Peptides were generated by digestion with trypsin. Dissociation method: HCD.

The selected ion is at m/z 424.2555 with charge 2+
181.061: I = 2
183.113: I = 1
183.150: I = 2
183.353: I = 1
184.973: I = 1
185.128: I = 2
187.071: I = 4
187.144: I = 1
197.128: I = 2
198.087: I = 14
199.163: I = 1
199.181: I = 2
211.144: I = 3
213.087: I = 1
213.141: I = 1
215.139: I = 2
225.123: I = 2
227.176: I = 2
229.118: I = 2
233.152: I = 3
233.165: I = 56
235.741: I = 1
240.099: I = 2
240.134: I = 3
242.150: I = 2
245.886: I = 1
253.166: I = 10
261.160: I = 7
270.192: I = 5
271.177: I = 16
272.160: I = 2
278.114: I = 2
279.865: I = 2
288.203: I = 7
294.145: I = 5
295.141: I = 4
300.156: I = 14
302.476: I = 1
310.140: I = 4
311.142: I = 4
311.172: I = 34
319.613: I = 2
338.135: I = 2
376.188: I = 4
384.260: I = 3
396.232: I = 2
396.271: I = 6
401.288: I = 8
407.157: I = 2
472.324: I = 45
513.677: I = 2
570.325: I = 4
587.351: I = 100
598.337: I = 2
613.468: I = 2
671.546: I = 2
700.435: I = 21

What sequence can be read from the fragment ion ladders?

For precursor m/z 424.2555 and charge 2+: neutral mass 846.496 Da.

Reading the y ions from the C-terminus, with water plus a proton (19.018) as the start:
y2 288.203: +269.185 = a gap (could be L/I + R, in either order)
y3 401.288: +113.085 = L/I
y4 472.324: +71.036 = A
y5 587.351: +115.027 = D
y6 700.435: +113.084 = L/I
MH+ - last y ion: 147.07 = F

From a start of one proton (1.007), the b ions read from the N-terminal end:
b2 261.160: +260.153 = a gap (could be F + L/I, in either order)
b3 376.188: +115.028 = D

From these steps alone: FLDAL<269.185>. L stands for leucine or isoleucine, which have the same mass.

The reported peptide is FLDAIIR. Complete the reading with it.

269.185: IR, 269.185 by calculation
Calculated mass 846.496 Da; observed 846.496 Da.

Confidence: 0.99
What each peak is:
m/z 587.351: y5
m/z 233.165: a2
m/z 472.324: y4
m/z 700.435: y6
m/z 271.177: y2-NH3
m/z 300.156: internal LDA
m/z 401.288: y3
m/z 261.160: b2
m/z 288.203: y2
m/z 270.192: y2-H2O
m/z 376.188: b3
m/z 187.071: internal DA
m/z 570.325: y5-NH3
m/z 384.260: y3-NH3
m/z 229.118: internal LD
m/z 199.181: internal II-CO
m/z 185.128: internal AI
m/z 227.176: internal II